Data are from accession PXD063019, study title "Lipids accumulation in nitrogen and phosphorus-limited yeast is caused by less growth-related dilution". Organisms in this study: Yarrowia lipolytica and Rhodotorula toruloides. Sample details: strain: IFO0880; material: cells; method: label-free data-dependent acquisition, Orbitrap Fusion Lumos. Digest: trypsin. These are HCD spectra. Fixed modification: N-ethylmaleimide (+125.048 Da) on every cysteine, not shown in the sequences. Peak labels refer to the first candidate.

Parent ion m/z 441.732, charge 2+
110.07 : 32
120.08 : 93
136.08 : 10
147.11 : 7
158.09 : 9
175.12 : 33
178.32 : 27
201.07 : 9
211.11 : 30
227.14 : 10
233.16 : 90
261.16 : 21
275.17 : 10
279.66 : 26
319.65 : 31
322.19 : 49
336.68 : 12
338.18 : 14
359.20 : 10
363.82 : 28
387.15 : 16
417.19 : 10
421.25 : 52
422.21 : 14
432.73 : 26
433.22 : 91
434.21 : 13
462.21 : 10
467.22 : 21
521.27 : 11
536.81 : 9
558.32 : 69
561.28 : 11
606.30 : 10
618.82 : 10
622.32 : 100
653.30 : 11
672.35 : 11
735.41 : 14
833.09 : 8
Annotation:
F immonium 120.08
precursor-17^2 433.22
y4 558.32
y3 421.25
y2 322.19
y1 175.12
H immonium 110.07
b2 211.11
y4^2 279.66
precursor-18^2 432.73
a4 434.21
y5^2 336.68
b5 561.28
y5 672.35
b4 462.21
y1-17 158.09
Putative peptide: LN[Ammonia-loss]NHVFR 75%
Precursor neutral mass: 881.449 Da